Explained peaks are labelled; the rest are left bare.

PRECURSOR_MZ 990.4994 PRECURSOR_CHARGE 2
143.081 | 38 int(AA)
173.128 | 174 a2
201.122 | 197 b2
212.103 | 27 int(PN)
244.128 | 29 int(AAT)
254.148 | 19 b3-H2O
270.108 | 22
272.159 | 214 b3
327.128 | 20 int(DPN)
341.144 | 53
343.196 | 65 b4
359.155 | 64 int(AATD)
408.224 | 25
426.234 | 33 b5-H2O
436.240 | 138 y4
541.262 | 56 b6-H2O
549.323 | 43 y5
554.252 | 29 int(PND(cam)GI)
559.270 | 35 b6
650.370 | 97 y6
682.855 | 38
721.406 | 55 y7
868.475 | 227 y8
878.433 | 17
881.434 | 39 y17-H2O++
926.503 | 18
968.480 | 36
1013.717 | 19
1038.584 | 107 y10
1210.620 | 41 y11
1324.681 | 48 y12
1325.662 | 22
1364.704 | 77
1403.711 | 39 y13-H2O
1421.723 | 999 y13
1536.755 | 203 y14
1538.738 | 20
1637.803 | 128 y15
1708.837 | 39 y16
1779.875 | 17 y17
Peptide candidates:
#1 TVAATDPND(cam)GIFATISTTK, probability 75%
#2 none of these, probability 25%

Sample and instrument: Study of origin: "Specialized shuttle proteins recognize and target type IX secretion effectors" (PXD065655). The sample derives from Flavobacterium johnsoniae. Experimental condition: strain: CJ1827 (streptomycin-resistant derivative of ATCC 17061); material: cell lysate; medium: Casitone Yeast Extract (CYE); extract: anti-GFP co-immunoprecipitation after DSSO cross-linking. Digested with trypsin. MS used: Q Exactive Plus. Where isotope peaks gave a fragment's charge, it was converted to its singly charged m/z.